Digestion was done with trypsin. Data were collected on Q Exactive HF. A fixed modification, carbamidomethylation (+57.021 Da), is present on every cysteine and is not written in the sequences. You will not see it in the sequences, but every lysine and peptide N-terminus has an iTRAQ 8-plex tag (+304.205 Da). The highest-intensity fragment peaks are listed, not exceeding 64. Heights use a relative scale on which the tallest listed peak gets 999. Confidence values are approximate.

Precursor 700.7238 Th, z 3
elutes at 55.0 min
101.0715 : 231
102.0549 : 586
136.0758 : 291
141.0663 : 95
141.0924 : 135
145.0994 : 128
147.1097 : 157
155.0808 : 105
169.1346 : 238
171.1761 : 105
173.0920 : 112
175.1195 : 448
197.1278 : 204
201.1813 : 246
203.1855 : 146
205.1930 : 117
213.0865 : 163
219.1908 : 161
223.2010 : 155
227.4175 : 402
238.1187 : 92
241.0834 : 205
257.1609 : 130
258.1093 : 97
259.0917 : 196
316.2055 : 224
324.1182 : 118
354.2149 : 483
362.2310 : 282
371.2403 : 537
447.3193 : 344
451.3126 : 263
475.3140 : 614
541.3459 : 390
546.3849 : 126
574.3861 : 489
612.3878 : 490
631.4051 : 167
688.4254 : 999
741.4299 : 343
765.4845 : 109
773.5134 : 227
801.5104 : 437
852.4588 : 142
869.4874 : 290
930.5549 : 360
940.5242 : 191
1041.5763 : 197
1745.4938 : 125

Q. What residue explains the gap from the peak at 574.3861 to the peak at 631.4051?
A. A gap of 57.0190 fits glycine (G), residue mass 57.0215.

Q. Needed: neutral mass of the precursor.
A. The calculation (m/z − 1.00728) × 3 returns 2099.150 Da.

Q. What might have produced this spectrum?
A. GLVGGLEETAQEAGLPVR, 99%

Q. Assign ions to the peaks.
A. 101.07 is immonium Q, 102.05 is immonium E, 155.08 is int TA-H2O, 169.13 is int PV-CO, 173.09 is int TA, 175.12 is y1, 197.13 is int PV, 241.08 is int EE-H2O, 257.16 is y2-NH3, 258.11 is int QE, 259.09 is int EE, 354.21 is y3-NH3, 362.23 is b1, 371.24 is y3, 447.32 is a2, 475.31 is b2, 541.35 is y5, 546.38 is a3, 574.39 is b3, 612.39 is y6, 631.41 is b4, 688.43 is b5, 741.43 is y7, 773.51 is a6, 801.51 is b6, 852.46 is y8-NH3, 869.49 is y8, 930.55 is b7, 940.52 is y9, 1041.58 is y10